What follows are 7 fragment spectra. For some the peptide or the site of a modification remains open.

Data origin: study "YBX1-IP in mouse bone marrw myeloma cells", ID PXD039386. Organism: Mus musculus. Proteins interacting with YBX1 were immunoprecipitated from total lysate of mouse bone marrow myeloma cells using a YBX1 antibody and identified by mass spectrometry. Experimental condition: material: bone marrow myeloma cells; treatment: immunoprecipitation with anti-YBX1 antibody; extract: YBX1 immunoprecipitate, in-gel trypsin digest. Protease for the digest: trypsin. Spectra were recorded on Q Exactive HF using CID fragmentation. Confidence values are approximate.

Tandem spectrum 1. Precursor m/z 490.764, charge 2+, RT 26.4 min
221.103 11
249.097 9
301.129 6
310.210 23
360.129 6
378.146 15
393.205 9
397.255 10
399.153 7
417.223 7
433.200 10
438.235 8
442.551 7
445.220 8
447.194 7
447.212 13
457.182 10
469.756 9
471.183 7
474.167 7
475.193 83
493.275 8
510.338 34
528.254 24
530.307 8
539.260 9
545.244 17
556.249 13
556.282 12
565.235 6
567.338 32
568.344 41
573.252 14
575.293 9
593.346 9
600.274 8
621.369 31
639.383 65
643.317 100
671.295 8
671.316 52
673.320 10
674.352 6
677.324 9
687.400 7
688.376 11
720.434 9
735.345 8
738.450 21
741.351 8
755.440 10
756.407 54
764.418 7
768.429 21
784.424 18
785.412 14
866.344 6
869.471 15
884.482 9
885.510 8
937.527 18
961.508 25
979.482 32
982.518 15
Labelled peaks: 397.255 [y3+] | 510.338 [y4+] | 639.383 [y5+] | 738.450 [y6+] | 471.183 [b4+] | 621.369 [y5-H2O+] | 720.434 [y6-H2O+]
Putative peptide: [-17.0265]-QMVEILHK (confidence 65%) / anything else (confidence 35%)

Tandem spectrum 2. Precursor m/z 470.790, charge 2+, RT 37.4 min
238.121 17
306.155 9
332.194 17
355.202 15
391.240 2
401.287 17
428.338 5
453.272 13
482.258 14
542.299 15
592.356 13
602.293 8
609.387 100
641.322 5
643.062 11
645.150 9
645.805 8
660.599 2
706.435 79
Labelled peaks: none
Putative peptide: unassigned

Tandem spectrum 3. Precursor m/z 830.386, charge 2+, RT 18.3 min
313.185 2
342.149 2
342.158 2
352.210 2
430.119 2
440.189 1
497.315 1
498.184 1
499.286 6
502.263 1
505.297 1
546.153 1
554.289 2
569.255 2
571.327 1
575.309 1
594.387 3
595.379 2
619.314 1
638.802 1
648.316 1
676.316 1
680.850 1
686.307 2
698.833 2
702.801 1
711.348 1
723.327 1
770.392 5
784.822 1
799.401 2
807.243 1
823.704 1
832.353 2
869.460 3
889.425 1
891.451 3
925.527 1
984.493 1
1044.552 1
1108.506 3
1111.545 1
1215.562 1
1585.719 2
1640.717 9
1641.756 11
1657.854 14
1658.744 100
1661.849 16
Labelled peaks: none
Putative peptide: not identified

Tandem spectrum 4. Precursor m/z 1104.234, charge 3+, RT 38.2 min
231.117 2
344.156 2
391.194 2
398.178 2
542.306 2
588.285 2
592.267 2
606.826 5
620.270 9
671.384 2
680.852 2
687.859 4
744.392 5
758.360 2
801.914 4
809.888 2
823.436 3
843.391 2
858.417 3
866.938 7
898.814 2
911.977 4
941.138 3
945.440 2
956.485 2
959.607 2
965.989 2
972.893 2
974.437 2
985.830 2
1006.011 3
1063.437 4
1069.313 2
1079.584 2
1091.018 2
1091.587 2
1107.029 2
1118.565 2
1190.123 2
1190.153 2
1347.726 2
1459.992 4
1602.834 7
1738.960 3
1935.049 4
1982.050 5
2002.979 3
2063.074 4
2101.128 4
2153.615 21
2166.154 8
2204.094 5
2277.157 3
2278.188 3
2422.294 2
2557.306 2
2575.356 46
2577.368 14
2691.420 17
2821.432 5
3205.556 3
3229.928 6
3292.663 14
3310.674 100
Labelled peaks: none
Putative peptide: not identified

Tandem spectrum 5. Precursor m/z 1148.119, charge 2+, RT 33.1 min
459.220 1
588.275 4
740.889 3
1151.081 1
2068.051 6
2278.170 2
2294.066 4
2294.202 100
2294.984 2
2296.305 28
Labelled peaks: none
Putative peptide: no reliable match

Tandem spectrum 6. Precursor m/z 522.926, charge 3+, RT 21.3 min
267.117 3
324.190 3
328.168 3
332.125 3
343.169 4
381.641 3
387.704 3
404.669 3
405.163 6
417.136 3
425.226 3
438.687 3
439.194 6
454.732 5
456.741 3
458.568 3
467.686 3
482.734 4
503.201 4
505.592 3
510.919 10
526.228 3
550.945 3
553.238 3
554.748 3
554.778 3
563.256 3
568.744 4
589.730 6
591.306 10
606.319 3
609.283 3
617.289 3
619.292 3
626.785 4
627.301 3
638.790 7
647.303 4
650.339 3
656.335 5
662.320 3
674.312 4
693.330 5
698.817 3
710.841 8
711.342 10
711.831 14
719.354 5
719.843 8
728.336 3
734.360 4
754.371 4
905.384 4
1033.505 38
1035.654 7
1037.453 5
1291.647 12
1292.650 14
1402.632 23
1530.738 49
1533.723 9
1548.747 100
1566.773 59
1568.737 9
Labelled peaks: none
Putative peptide: none found

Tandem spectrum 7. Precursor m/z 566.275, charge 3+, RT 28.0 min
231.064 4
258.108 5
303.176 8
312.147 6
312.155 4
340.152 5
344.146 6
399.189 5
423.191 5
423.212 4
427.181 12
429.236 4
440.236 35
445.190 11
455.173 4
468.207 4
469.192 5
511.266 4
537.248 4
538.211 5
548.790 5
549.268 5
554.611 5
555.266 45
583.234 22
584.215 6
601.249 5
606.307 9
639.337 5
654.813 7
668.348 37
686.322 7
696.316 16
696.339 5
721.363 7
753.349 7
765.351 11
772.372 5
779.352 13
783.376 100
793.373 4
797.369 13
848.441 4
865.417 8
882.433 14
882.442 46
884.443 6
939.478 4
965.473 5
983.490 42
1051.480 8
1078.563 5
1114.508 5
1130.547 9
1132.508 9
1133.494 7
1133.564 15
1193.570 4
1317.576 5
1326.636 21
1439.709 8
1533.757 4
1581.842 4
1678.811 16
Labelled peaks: none
Putative peptide: no peptide assigned